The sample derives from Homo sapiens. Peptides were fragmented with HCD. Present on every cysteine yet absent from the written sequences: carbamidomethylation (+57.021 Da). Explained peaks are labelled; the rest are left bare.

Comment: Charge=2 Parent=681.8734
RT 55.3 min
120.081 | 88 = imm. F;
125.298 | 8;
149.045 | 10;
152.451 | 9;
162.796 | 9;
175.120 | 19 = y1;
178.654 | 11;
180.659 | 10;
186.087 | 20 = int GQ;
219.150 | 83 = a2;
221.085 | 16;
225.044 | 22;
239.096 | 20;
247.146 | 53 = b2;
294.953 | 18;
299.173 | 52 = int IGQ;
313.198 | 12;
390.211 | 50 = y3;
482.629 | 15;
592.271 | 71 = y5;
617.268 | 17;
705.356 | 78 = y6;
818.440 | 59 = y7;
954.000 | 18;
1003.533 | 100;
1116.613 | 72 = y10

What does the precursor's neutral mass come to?
From (m/z − 1.00728) × 2 we get 1361.732 Da.

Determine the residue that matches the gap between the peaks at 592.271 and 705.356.
The difference is 113.085, which corresponds to leucine or isoleucine (L/I), residue mass 113.084.

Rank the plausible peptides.
FVIGQILSDQSR (prob. 99%)

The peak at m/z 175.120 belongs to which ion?
The peak at m/z 175.120 is the ion y1, which here means the last residue (R), charge 1+.